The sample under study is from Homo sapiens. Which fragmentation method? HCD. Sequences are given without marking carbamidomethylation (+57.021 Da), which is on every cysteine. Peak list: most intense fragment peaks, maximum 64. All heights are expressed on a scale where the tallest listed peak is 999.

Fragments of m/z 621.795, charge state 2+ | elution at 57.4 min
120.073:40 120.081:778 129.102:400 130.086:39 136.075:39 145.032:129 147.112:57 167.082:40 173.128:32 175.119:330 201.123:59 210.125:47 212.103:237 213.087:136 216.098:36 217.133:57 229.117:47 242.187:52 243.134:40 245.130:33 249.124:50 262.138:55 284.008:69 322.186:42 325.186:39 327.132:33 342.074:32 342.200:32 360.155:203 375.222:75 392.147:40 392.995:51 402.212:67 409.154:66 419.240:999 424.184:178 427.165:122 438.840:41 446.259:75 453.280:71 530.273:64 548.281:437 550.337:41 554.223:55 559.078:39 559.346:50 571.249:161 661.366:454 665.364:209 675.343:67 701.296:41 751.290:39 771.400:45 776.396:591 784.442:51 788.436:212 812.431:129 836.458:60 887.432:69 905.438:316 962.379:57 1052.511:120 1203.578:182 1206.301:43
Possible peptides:
1. [Carbamyl]-FFEDLEPFR - 0.99
Modifications: carbamylation on the N-terminus
Chemical formula: C59H79N13O17
Monoisotopic mass: 1241.5717 Da
Backbone bonds with an ion: 8 of 8
Protein match: Calnexin (CANX, P27824)
Protein's organism: Homo sapiens
Order not fixed by the main ion series: none
Ions assigned: 175.119 (y1), 322.186 (y2), 419.240 (y3), 548.281 (y4), 661.366 (y5), 776.396 (y6), 905.438 (y7), 1052.511 (y8), 402.212 (y3-NH3), 530.273 (y4-H2O), 887.432 (y7-H2O), 201.123 (int. DL-CO), 217.133 (int. PF-CO), 229.117 (int. DL), 243.134 (int. LE), 245.130 (int. PF), 392.147 (int. FED), 120.081 (imm F)